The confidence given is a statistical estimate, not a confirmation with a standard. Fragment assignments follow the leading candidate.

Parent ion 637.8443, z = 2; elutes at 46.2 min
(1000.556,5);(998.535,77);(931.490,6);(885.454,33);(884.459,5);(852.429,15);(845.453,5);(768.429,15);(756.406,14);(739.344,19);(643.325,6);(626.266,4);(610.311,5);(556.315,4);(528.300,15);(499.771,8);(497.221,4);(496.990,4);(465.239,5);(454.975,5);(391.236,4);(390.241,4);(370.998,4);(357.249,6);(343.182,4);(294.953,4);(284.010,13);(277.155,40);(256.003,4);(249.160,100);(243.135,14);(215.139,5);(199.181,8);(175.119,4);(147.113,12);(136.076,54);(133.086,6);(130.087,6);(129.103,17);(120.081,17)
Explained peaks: y1-H2O at 129.103, y1-NH3 at 130.087, imm. Y at 136.076, y1 at 147.113, int IE-CO at 215.139, int IE at 243.135, a2 at 249.160, b2 at 277.155, b3 at 390.241, y3 at 391.236, int LN(+0.98)HM at 497.221, y8²⁺ at 499.771, y4 at 528.300, y9²⁺ at 556.315, y5 at 643.325, y6 at 756.406, b7 at 884.459, y7 at 885.454, y8 at 998.535
Sequences that fit: {"YIIELN(+0.98)HMIK": "99%"}
Modifications: deamidation on N6
Theoretical neutral mass: 1273.6740 Da
Bonds covered: 8 of 9
Protein's organism: Homo sapiens
Precursor neutral mass: 1273.674 Da

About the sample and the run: organism=Homo sapiens. Peptides were generated by digestion with trypsin. Fragmented by HCD.